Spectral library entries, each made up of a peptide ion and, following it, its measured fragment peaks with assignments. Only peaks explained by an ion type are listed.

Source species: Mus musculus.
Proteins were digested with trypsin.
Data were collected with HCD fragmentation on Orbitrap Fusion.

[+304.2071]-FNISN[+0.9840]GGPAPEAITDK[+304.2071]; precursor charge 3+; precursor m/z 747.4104
199.1079 : 0.24 internal PE-CO,
227.1029 : 0.63 internal PE,
298.1403 : 0.68 internal APE,
305.2143 : 0.20 cleaved tag,
451.3216 : 0.55 y1,
452.2860 : 0.15 b1,
566.3303 : 0.37 b2,
651.4165 : 0.14 a3,
667.3965 : 1.00 y3,
679.4108 : 0.55 b3,
766.4430 : 0.31 b4,
780.4809 : 0.28 y4,
851.5202 : 0.20 y5,
881.4721 : 0.21 b5,
938.4880 : 0.15 b6,
977.4960 : 0.11 b7-H2O,
995.5134 : 0.49 b7,
1077.6125 : 0.24 y7,
1135.6095 : 0.15 a9,
1163.6051 : 0.49 b9
Probability: 0.99

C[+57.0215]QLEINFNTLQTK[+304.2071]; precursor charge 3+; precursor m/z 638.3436
120.0811 : 0.49 immonium F,
289.0973 : 0.48 b2,
305.2158 : 0.26 cleaved tag,
331.7126 : 0.11 y3-H2O(2+),
402.1816 : 0.23 b3,
451.3217 : 1.00 y1,
531.2253 : 0.28 b4,
552.3699 : 0.76 y2,
644.3091 : 0.14 b5,
663.4034 : 0.26 y3-NH3,
680.4291 : 0.47 y3
Probability: 0.99

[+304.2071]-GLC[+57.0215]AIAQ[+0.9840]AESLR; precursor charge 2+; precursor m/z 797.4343
175.1190 : 0.84 y1,
305.2153 : 0.42 cleaved tag,
362.2372 : 0.46 b1,
375.2355 : 0.88 y3,
475.3217 : 0.42 b2,
575.3151 : 0.86 y5,
635.3514 : 0.29 b3,
706.3888 : 1.00 b4,
775.3961 : 0.38 y7,
819.4729 : 0.60 b5,
888.4789 : 0.29 y8,
890.5120 : 0.54 b6,
959.5143 : 0.46 y9,
1019.5519 : 0.57 b7,
1090.5863 : 0.28 b8,
1119.5481 : 0.59 y10,
1219.6339 : 0.27 b9,
1232.6321 : 0.26 y11
Probability: 0.99